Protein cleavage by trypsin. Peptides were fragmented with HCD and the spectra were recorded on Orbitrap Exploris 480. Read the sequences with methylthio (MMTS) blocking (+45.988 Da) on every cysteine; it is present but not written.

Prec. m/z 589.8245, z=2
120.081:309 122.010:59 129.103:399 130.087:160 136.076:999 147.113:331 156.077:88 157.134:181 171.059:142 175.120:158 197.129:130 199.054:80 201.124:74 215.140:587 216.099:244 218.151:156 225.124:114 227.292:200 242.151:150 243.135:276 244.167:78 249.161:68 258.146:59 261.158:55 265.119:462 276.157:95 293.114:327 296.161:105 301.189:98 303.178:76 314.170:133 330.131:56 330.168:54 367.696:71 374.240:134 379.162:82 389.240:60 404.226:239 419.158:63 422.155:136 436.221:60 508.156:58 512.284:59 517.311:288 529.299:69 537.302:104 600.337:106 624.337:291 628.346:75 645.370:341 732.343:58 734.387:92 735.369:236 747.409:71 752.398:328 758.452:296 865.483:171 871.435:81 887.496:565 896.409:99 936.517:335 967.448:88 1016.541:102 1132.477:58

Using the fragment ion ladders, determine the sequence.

Precursor neutral mass is 1177.634 Da (m/z 589.8245, charge state 2+).

In the y series, reading runs from the C-terminus and begins at water plus a proton (19.018):
y1 147.113: +128.095 = K
y2 218.151: +71.038 = A
y(n) 374.240: +156.089 = maybe R, or G + V; order not shown
y(n) 537.302: +163.062 = Y
y(n) 624.337: +87.035 = S
y(n) 752.398: +128.061 = Q
y(n) 865.483: +113.085 = L/I
y(n) 936.517: +71.034 = A
Taking the last y ion from MH+ leaves 242.12 = maybe E + L/I, or K + N; order not shown

The b-ion series, read from the N-terminus, with a start of 1.007 (one proton):
b2 243.135: +242.128 = maybe E + L/I, or K + N; order not shown
b3 314.170: +71.035 = A

What the steps support is [242.128 Da]ALQSY[156.089 Da]AK; they leave the rest open. Leu and Ile weigh the same, so both are written L.

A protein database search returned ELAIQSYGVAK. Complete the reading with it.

242.128: EL, 242.127 by calculation
156.089: GV, 156.090 by calculation
The peptide's calculated mass is 1177.634 Da.

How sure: 0.99
Fragment annotation: 136.076 Y immonium | 215.140 a_2 | 129.103 y_1-H2O | 936.517 y_9 | 147.113 y_1 | 752.398 y_7 | 624.337 y_6 | 243.135 b_2 | 216.099 int QS | 735.369 y_7-NH3 | 865.483 y_8 | 130.087 y_1-NH3 | 218.151 y_2 | 242.151 int IQ | 374.240 y_4 | 314.170 b_3 | 225.124 b_2-H2O | 296.161 b_3-H2O | 537.302 y_5 | 734.387 y_7-H2O | 379.162 int QSY | 201.124 y_2-NH3 | 367.696 y_7-H2O++